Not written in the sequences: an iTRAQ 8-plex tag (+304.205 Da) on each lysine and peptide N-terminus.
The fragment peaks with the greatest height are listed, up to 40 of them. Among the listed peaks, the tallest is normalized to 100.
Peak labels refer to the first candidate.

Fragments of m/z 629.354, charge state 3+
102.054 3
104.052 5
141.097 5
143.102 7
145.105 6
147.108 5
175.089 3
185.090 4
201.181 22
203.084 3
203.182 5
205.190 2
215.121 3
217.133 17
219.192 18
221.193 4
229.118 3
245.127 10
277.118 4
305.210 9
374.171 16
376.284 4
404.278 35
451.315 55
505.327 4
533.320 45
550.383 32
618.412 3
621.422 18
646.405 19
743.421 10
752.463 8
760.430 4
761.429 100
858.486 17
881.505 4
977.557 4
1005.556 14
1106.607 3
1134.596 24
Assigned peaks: 451.32 -> y1, 550.38 -> y2, 621.42 -> y3, 752.46 -> y4, 881.51 -> y5, 404.28 -> b1, 533.32 -> b2, 646.41 -> b3, 761.43 -> b4, 858.49 -> b5, 1005.56 -> b6, 1134.60 -> b7, 743.42 -> b4-H2O, 376.28 -> a1, 505.33 -> a2, 618.41 -> a3, 977.56 -> a6, 1106.61 -> a7, 175.09 -> internal-MA-CO, 203.08 -> internal-MA, 217.13 -> internal-PF-CO, 229.12 -> internal-ID, 245.13 -> internal-PF, 277.12 -> internal-FE, 374.17 -> internal-PFE, 102.05 -> imm. E, 104.05 -> imm. M, 305.21 -> whole tag
Best candidate: VEIDPFEMAVK
Chance of being right: 99%
Modifications: only the fixed ones | Formula: C72[13C]14H140N18[15N]2O24S | Share of listed intensity explained: 85% | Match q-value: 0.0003 | Protein match: Glutamate dehydrogenase (TEU_05665, A0A097QTR2) | Observed mass: 1885.040 Da

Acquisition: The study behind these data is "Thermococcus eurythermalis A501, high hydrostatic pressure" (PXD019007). The sample was taken from Thermococcus eurythermalis. Conditions of this sample: strain: A501; material: cells; medium: Thermococcales rich medium; genome: CP008887-CP008888. Proteolysis was carried out with trypsin. Instrument used: TripleTOF 5600.